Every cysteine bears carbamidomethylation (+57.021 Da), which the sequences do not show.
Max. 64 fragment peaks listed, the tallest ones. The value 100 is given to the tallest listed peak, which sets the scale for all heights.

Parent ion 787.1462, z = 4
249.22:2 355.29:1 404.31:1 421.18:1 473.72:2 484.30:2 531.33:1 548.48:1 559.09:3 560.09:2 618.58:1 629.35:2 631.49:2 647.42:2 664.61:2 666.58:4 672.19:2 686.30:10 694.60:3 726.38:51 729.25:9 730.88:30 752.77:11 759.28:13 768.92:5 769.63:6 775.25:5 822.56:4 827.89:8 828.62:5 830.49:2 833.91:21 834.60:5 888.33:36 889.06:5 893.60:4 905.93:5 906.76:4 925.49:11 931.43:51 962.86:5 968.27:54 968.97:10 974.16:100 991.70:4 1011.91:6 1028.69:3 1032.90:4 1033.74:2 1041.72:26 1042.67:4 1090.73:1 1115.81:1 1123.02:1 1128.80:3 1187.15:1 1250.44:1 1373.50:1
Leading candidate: IIQEYQDAEGNLKIDQDIINDVKEADR
P(correct): 99%
Other candidates: -
Chemical formula: C134H217N37O50 | Calculated mass: 3144.5575 Da | Precursor error: -0.6 ppm | Backbone bonds with an ion: 9 of 26 | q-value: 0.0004 | Species: Staphylococcus aureus | Measured neutral mass: 3144.556 Da | Stretches of unproven order: G10-K13, I14-R27
Annotation: 974.16 -> y25³⁺, 931.43 -> y24³⁺, 888.33 -> y23³⁺, 1041.72 -> y9-H2O, 833.91 -> y22³⁺, 752.77 -> y20³⁺, 925.49 -> y24-H2O³⁺ or y24-NH3³⁺, 686.30 -> y18³⁺, 729.25 -> y19³⁺, 827.89 -> y22-H2O³⁺, 775.25 -> b6, 1042.67 -> y9-H2O+i, 822.56 -> y14²⁺, 1128.80 -> y20²⁺, 1028.69 -> y18²⁺, 647.42 -> b5, 484.30 -> b4

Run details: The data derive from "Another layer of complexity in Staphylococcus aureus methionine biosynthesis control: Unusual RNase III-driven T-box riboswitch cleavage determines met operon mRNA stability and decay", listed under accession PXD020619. Sample: Staphylococcus aureus subsp. aureus str. Newman. Sample conditions: strain: Newman; material: cells; medium: chemically defined medium without methionine; treatment: methionine addition after methionine deprivation; dose: 10 mM methionine. The sample was digested using trypsin. MS2 resolution: low (0.5 m/z tolerance).